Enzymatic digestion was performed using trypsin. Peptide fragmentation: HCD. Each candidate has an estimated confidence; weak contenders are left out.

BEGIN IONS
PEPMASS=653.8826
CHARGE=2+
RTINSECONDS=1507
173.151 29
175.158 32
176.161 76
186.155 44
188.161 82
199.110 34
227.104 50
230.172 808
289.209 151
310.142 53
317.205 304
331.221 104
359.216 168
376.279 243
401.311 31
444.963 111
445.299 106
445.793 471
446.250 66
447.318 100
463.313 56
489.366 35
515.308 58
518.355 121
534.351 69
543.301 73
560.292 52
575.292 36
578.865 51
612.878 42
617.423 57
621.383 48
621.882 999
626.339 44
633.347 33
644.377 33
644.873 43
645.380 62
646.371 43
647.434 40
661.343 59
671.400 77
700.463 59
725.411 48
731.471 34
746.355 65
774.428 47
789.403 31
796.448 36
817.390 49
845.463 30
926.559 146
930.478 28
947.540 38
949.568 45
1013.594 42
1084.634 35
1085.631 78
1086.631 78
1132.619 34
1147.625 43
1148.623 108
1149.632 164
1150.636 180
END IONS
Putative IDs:
1) (+229.16)-SPEM(+15.99)VAAK(+229.16) | 99%
Elemental formula: C51[13C]8H101N11[15N]2O17S
Calculated monoisotopic mass: 1305.7368 Da
Bond coverage: 6 of 7
Observed mass: 1305.751 Da
Residues the ladder does not order: P2-E3
Assigned peaks:
m/z 230.172: cleaved tag
m/z 289.209: a1
m/z 317.205: b1
m/z 376.279: y1
m/z 447.318: y2
m/z 515.308: a3
m/z 518.355: y3
m/z 543.301: b3
m/z 617.423: y4
m/z 621.882: prec-CH4SO++
m/z 626.339: b4-CH4SO
m/z 644.873: prec-H2O++
m/z 645.380: prec-H2O++ isotope
m/z 700.463: y5-CH4SO
m/z 725.411: b5-CH4SO
m/z 789.403: b5
m/z 796.448: b6-CH4SO
m/z 926.559: y7-CH4SO